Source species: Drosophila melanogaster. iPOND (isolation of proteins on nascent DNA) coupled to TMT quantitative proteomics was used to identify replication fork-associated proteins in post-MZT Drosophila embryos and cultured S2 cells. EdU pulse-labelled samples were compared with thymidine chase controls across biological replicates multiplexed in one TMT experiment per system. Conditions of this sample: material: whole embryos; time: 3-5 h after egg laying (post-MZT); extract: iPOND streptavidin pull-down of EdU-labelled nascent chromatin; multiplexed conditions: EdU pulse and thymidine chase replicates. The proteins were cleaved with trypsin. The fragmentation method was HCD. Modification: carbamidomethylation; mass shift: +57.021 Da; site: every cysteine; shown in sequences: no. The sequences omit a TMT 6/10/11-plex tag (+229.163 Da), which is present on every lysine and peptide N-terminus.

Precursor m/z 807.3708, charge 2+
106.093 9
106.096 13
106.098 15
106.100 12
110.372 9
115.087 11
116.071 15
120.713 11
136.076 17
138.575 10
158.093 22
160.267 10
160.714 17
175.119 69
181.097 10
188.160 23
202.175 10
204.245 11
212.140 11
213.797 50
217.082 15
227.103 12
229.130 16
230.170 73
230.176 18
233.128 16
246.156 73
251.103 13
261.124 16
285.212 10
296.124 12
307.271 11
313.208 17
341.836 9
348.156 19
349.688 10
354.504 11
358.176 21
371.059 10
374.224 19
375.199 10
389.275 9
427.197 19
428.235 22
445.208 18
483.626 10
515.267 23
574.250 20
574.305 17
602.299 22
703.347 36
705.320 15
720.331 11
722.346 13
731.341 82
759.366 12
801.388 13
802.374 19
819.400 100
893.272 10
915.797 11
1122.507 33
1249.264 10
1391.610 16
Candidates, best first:
1. M[+15.9949]DSSEPPYSEAR (0.99)
Modifications: oxidation on M1
Chemical formula: C64[13C]4H105N16[15N]O26S
Calculated monoisotopic mass: 1612.7242 Da
Matched intensity: 54%
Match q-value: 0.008
Source protein: Elongation factor 1-alpha 1 (eEF1alpha1, P08736)
Residues: 155-166
Protein's organism: Drosophila melanogaster
Measured neutral mass: 1612.727 Da
Peak identities: 175.119: y1, 246.156: y2, 375.199: y3, 722.346: y6, 819.400: y7, 1122.507: y10, 158.093: y1-17, 229.130: y2-17, 358.176: y3-17, 445.208: y4-17, 705.320: y6-17, 801.388: y7-18, 802.374: y7-17, 428.235: b2-64, 515.267: b3-64, 602.299: b4-64, 731.341: b5-64, 348.156: int(PYS), 574.250: int(PPYSE), 136.076: imm(Y), 230.170: tag ion